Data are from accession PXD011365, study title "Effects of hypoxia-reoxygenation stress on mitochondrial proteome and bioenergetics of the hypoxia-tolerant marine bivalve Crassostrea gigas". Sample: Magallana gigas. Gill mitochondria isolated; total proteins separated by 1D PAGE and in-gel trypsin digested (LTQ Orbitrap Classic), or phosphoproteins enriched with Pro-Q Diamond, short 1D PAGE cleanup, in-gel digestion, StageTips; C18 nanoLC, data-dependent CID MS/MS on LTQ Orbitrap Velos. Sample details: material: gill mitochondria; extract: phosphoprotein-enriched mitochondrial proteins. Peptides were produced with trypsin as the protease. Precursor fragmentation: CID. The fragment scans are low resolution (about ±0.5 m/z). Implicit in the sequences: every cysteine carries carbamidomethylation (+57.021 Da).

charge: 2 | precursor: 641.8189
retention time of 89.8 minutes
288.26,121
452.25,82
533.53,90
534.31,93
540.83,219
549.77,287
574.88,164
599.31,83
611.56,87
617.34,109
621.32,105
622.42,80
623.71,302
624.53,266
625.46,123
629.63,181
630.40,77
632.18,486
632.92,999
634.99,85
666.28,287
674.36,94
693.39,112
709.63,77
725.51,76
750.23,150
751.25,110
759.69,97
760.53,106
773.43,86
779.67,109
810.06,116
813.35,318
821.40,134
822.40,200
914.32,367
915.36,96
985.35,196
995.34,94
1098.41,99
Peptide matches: {"LALATFN(+0.98)GMESK": "more likely than not, 80%"}
Precursor neutral mass: 1281.623 Da
Peak identities:
452.25 b5-H2O
549.77 y10 2+
599.31 b6-H2O
617.34 b6
632.92 precursor-H2O 2+
666.28 y6
813.35 y7
914.32 y8
915.36 y8 isotope
985.35 y9
1098.41 y10